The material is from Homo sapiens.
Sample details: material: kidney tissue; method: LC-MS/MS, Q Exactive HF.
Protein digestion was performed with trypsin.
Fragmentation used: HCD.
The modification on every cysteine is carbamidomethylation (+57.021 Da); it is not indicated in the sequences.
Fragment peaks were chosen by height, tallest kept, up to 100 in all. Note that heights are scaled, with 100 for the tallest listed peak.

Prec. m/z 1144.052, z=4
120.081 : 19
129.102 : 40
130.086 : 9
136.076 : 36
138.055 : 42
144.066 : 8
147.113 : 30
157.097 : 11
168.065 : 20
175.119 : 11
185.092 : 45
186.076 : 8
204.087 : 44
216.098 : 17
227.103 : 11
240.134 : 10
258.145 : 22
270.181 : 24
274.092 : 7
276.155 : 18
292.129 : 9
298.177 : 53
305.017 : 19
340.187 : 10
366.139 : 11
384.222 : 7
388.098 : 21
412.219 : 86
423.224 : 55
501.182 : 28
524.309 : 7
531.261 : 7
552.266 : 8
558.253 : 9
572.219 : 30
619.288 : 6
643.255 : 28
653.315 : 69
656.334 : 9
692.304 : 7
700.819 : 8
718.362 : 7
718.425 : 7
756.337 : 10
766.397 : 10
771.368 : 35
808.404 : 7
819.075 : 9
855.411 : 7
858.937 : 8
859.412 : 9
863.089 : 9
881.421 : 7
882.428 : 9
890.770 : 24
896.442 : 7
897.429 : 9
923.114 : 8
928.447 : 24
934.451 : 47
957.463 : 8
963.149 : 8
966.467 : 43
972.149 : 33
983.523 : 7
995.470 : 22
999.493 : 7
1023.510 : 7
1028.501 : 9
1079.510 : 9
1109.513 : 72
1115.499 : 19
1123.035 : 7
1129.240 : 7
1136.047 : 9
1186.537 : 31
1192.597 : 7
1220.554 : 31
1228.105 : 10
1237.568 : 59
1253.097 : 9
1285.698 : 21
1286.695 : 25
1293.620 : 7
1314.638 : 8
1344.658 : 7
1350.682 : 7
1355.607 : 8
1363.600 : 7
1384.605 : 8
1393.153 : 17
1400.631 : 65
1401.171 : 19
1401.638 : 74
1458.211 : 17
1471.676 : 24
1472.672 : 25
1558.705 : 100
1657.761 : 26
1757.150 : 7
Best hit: (ac)-SGINPFDSQEAKPYKNDPEILAMTNLVSAYQNNDITEFEK
P(correct): 0.80
Runners-up: SGINPFDSQEAKPYK(ac)NDPEILAMTNLVSAYQNNDITEFEK (prob. 0.05); something unlisted (prob. 0.15)
The fragments leave the site open.
From protein: COP9 signalosome complex subunit 2 (COPS2, P61201); Organism: Homo sapiens; Measured neutral mass: 4572.179 Da
Annotated peaks for the leading candidate: y13 = 1558.71, y11 M+1 = 1401.64, y9 = 1109.51, y5 = 653.32, y11 = 1400.63, y10 = 1237.57, y3 = 423.22, y1-18 = 129.10, immonium Y = 136.08, y10-17 = 1220.55, y1 = 147.11, y14 = 1657.76, y12 M+1 = 1472.67, y12 = 1471.68, y2-18 = 258.15, y8 = 995.47, immonium F = 120.08, y2 = 276.16, b25-18^2+ = 1393.15, internal PEI = 340.19, y6 = 766.40, y1-17 = 130.09, y4 = 552.27, y11^2+ = 700.82, y11-17^2+ = 692.30, y7 = 881.42, internal PEILA = 524.31, y10^2+ = 619.29